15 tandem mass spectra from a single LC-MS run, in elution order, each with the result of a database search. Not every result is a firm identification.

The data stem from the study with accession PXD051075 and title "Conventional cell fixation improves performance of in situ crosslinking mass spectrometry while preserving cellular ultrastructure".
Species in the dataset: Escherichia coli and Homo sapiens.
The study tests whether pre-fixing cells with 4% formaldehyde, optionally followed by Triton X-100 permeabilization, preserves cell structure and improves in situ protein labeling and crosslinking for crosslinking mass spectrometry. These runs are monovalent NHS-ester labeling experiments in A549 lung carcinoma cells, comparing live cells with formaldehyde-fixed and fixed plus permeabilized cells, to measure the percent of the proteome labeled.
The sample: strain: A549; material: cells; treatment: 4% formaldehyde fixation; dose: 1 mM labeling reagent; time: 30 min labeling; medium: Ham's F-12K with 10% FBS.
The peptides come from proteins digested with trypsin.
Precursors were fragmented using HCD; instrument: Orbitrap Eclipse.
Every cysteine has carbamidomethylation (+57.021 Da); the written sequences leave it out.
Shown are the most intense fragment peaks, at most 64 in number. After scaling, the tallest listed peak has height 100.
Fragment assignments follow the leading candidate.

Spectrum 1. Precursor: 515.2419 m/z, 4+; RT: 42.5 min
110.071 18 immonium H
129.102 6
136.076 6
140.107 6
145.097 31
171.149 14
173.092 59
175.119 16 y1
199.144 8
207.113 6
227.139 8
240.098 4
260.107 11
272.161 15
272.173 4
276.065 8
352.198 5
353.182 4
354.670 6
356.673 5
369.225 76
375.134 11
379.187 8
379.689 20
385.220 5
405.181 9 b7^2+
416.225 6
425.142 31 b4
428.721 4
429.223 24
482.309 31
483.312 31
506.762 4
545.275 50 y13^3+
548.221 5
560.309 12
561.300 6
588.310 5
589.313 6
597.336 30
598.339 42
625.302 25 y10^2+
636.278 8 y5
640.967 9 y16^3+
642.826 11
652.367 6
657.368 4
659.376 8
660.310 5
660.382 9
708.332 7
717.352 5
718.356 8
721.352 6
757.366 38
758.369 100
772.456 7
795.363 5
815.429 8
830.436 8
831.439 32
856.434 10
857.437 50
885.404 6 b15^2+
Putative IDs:
1) HGDDLRN(deam)TRNEISEMNR - outside chance

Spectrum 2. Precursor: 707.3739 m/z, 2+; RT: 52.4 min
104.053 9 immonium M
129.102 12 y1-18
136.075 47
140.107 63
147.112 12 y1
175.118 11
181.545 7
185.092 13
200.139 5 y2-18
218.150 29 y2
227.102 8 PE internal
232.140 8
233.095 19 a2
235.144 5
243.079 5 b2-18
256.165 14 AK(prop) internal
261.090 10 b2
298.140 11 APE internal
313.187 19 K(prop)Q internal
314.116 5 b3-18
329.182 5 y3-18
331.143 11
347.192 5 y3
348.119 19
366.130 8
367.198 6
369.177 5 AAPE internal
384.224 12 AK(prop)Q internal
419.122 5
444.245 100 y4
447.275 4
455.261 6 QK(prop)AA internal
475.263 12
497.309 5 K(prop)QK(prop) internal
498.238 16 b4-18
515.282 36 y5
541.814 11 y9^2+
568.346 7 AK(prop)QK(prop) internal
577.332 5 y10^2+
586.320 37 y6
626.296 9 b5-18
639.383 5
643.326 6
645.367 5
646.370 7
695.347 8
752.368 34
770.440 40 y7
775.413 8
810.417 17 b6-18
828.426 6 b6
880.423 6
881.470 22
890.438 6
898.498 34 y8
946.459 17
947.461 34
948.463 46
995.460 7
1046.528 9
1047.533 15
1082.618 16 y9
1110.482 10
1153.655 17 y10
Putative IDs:
1) EMAK(prop)QK(prop)AAPEAK - probable
Calculated mass: 1412.7334 Da
Order not shown by the fragments: E1-M2

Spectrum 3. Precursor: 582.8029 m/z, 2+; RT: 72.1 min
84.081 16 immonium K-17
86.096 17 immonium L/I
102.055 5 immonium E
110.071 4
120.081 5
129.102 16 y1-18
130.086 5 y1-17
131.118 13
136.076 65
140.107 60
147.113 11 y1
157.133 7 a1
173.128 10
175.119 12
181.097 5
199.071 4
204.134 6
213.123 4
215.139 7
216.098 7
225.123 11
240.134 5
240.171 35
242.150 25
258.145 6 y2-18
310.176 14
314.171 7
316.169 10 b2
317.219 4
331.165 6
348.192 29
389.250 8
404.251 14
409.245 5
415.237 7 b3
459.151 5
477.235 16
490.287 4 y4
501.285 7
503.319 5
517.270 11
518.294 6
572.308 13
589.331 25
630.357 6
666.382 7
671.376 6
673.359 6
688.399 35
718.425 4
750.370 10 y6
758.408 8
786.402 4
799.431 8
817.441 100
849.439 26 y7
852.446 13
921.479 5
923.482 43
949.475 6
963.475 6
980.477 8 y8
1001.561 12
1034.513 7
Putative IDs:
1) K(prop)MVMETIEK - uncertain

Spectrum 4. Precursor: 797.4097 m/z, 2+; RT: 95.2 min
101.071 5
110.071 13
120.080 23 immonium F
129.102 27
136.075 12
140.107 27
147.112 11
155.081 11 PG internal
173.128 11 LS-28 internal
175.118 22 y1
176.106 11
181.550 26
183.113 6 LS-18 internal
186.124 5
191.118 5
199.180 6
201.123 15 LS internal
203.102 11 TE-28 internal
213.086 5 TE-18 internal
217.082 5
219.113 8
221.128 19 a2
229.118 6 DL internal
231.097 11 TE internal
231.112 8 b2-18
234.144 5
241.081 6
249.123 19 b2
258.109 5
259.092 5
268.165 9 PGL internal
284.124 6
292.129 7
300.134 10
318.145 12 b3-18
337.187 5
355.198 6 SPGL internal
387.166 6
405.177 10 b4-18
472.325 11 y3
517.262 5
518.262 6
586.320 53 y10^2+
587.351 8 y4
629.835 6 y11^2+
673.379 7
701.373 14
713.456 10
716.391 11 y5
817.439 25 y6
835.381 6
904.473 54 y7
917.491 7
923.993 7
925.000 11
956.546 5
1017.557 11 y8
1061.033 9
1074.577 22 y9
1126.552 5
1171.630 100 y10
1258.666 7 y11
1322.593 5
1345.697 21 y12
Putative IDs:
1) FTSSPGLSTEDLK(prop)R - probable
Calculated mass: 1592.8046 Da
Order not shown by the fragments: F1-T2, L12-K13

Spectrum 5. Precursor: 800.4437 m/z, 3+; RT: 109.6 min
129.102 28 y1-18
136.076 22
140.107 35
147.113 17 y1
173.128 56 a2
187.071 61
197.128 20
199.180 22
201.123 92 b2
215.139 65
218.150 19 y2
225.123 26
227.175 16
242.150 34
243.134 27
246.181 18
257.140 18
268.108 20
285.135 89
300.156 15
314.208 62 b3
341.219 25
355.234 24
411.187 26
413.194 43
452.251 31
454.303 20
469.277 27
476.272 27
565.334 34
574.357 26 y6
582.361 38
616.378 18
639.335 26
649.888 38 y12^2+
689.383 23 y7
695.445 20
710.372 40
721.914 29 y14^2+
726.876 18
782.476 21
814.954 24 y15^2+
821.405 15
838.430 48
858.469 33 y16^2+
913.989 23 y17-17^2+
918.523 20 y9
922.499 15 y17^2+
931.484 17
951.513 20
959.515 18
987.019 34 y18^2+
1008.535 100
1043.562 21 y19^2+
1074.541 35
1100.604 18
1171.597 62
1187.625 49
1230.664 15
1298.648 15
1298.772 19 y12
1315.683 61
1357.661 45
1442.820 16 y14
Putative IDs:
1) TVIIEQSWGSPK(prop)VTKDGVTVAK - probable
Calculated mass: 2398.3108 Da
Order not shown by the fragments: T1-V2, G9-S10, P11-V13, T14-K15, G17-V20

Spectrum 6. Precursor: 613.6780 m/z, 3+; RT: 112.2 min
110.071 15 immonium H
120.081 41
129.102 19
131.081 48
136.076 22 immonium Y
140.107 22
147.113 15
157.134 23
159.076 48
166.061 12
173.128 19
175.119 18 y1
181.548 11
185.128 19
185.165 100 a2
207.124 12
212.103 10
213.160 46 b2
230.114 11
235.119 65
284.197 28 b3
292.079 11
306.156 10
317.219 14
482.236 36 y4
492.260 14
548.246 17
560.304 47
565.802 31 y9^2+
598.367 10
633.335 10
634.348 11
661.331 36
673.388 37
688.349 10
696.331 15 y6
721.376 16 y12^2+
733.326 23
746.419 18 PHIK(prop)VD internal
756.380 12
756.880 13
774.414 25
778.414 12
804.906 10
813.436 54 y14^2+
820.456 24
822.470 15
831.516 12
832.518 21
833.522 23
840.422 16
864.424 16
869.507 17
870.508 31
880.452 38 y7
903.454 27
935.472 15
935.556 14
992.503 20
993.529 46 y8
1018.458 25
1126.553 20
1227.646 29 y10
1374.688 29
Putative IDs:
1) LVAIVDPHIK(prop)VDSGYR isolated at M+1 - probable
Calculated mass: 1837.0098 Da
Order not shown by the fragments: L1-V2, V5-D6, V11-D12, S13-Y15

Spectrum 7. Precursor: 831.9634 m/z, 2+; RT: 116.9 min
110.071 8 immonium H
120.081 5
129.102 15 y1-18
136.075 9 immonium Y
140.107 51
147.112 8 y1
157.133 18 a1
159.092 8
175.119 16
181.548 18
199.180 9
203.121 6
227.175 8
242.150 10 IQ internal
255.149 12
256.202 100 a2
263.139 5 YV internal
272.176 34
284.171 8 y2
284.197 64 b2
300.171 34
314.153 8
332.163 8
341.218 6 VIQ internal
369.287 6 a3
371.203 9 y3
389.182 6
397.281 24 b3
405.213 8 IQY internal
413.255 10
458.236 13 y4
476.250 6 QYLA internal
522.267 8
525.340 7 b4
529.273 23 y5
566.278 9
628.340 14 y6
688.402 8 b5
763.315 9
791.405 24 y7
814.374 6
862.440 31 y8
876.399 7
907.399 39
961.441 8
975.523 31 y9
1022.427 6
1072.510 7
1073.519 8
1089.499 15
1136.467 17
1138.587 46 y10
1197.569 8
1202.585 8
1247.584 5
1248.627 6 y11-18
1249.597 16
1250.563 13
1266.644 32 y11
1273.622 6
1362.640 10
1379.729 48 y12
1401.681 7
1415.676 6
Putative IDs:
1) K(prop)VIQYLAYVASSHK - probable
Calculated mass: 1661.9141 Da
Order not shown by the fragments: K1-V2

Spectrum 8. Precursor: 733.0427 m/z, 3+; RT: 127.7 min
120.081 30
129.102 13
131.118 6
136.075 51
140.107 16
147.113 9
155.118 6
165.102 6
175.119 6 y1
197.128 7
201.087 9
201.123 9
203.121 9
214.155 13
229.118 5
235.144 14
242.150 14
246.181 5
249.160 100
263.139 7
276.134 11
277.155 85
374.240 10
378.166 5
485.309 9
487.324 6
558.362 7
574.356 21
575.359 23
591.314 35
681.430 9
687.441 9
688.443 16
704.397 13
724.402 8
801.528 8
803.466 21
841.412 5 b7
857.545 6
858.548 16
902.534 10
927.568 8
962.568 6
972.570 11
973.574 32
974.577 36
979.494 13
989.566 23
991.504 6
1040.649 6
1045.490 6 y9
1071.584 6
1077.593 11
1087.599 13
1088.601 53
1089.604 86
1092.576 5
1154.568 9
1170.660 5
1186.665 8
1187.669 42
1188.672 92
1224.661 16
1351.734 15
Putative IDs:
1) MAK(prop)PEEVLVVENDQGEVVR - outside chance

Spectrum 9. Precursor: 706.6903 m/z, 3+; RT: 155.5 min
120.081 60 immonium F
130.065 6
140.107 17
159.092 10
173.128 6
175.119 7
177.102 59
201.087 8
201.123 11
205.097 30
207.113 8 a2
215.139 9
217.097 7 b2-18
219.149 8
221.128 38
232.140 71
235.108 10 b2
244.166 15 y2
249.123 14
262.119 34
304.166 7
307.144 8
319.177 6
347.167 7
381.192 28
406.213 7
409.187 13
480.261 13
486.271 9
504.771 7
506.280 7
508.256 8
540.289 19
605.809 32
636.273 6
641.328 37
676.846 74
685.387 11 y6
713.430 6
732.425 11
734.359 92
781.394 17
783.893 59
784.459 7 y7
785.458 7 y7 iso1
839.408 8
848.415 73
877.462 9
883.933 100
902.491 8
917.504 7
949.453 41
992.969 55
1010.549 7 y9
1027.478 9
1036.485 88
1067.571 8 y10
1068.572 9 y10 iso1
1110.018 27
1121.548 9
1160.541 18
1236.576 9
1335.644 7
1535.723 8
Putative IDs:
1) FSM(ox)PSLK(prop)GEGPEVDVNLPK isolated at M+2 - uncertain

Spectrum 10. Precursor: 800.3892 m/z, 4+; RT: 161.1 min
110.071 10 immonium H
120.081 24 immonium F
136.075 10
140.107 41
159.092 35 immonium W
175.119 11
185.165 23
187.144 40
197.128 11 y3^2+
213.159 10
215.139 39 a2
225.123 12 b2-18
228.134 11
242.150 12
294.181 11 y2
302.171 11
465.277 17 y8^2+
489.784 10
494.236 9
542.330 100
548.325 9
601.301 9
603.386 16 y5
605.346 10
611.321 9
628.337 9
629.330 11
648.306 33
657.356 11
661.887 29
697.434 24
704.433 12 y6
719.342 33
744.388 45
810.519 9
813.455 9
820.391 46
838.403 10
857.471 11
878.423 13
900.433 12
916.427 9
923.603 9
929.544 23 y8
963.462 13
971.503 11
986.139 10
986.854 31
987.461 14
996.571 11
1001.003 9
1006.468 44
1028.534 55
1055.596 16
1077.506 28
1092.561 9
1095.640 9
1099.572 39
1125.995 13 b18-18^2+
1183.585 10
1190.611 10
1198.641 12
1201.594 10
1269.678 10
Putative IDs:
1) ELDFWQEGWRLEHENPSDPQTPLVFK isolated at M+1 - uncertain

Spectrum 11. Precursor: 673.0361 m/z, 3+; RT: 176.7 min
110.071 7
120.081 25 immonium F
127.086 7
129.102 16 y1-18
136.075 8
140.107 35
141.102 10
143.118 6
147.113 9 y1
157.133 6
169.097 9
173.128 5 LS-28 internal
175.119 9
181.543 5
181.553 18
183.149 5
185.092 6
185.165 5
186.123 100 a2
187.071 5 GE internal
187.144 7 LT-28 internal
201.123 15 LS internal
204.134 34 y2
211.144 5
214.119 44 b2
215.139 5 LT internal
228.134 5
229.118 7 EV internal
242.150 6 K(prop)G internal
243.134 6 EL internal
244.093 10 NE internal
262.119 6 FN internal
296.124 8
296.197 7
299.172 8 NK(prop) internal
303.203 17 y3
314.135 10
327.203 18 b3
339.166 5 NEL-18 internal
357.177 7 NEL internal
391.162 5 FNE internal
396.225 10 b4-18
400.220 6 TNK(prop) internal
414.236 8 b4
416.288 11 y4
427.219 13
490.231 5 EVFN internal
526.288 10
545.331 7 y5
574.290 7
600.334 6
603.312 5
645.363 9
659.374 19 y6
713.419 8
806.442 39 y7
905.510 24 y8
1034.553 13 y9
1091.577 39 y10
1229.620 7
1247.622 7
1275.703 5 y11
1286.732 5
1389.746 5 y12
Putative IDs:
1) NVLSLTNK(prop)GEVFNELVGK - probable
Calculated mass: 2016.0892 Da
Order not shown by the fragments: N1-V2, L5-T6

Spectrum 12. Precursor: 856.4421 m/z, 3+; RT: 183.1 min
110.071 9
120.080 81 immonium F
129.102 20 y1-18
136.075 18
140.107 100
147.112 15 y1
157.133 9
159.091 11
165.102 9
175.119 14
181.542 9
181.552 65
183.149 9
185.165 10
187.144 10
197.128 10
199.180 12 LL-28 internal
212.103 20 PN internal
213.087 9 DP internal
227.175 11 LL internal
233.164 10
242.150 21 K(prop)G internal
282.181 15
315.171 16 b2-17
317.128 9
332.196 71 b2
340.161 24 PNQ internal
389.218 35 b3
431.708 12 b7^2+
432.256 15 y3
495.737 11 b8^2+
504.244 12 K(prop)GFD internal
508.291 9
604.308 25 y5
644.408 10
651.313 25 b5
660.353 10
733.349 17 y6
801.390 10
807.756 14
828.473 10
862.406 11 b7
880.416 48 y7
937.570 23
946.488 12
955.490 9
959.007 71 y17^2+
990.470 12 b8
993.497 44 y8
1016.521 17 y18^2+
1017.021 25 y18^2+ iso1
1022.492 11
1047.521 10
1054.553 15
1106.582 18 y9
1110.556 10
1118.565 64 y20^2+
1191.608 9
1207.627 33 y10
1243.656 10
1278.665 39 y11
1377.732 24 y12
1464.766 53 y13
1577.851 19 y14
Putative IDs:
1) FK(prop)GFDPNQLSVATLLFEGDREK - probable
Calculated mass: 2566.3068 Da
Order not shown by the fragments: F1-K2, P6-N7, G18-D19, R20-E21

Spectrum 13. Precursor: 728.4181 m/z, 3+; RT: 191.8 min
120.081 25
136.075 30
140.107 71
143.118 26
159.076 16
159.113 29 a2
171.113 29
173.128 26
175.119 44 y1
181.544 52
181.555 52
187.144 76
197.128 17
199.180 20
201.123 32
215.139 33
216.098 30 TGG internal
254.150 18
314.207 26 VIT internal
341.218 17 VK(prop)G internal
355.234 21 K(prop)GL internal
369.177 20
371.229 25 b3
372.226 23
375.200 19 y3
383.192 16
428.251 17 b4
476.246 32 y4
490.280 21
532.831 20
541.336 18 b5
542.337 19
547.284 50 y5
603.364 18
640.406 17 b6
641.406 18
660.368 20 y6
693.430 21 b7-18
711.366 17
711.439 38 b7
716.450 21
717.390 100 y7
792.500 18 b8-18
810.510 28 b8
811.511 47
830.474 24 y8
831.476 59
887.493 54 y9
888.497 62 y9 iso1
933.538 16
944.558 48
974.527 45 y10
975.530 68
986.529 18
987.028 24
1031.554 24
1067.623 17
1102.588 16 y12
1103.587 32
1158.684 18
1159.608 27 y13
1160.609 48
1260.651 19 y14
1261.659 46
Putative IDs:
1) SVK(prop)GLVAVITGGASGLGLATAER - probable
Calculated mass: 2182.2321 Da
Order not shown by the fragments: S1-K3, G12-A13, A21-E22

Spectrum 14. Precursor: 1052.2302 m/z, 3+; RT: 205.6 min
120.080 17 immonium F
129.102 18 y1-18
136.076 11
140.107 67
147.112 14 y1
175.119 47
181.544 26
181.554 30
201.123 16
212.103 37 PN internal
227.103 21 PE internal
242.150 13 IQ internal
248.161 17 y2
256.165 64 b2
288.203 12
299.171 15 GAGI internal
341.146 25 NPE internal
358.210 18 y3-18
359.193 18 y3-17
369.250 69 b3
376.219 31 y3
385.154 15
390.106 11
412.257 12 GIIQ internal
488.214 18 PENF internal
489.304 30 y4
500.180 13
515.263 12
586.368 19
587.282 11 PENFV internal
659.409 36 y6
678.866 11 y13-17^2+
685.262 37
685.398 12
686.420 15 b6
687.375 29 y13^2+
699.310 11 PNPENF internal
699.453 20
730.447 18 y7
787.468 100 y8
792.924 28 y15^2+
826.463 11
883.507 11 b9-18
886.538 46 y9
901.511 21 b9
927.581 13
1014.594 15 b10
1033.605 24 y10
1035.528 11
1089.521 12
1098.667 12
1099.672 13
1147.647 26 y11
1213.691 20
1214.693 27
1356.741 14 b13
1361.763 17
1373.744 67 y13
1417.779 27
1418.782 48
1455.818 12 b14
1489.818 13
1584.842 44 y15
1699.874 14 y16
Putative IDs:
1) AK(prop)LLGFGSALLDNVDPNPENFVGAGIIQTK - probable
Calculated mass: 3153.6710 Da
Order not shown by the fragments: A1-K2, L4-F6, G7-A9, L11-N13, P16-N17, P18-E19, G25-I26

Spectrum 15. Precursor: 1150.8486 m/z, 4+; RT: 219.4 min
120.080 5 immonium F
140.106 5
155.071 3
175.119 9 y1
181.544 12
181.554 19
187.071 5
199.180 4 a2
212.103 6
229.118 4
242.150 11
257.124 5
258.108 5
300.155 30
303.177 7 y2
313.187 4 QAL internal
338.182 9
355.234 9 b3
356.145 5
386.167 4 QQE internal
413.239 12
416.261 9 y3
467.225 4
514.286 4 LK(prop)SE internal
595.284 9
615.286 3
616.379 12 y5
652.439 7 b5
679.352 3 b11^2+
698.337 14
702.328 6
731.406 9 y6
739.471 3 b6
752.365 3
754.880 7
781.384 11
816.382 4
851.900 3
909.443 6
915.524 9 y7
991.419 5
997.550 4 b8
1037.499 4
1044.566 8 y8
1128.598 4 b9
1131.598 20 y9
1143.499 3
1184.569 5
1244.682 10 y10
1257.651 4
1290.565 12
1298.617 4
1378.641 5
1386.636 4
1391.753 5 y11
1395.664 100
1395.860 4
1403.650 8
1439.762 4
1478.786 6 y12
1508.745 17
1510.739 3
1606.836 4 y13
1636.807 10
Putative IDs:
1) LLQLK(prop)SEEMQTVQQEQLLQETQALQQSFLSEK(prop)DSLLQR - uncertain